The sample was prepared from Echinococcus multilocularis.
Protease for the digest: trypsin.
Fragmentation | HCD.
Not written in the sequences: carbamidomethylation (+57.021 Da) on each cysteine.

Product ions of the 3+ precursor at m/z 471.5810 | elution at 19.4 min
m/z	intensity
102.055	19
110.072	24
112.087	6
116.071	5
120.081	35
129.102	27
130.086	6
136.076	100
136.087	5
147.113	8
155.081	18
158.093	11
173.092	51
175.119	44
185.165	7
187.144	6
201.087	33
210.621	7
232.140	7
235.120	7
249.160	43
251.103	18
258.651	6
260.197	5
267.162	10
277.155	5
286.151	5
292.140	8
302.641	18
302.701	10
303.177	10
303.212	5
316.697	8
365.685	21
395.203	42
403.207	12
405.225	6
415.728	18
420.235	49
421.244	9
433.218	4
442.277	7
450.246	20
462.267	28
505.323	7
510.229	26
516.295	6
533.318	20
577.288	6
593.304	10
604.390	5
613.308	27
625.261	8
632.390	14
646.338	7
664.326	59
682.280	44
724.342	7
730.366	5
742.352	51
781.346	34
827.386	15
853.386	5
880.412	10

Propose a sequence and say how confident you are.
KGPHIVVGDDYGR
P(correct): 0.99
Other contenders: n/a

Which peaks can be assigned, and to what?
mz,ion
110.07,immonium H
112.09,immonium R-NH3
136.08,immonium Y
155.08,internal GP
158.09,y1-NH3
175.12,y1
210.62,b4++
232.14,y2
235.12,internal PH
258.65,b5-NH3++
267.16,b5++
292.14,internal GPH
316.70,b6++
395.20,y3
403.21,b4-NH3
405.23,internal GPHI
420.24,b4
505.32,a5
510.23,y4
516.30,b5-NH3
533.32,b5
604.39,a6
625.26,y5
632.39,b6
682.28,y6
781.35,y7
880.41,y8

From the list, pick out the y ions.
y1, y2, y3, y4, y5, y6, y7 and y8.

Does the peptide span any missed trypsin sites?
Cleavage did not occur after K1; the total is 1.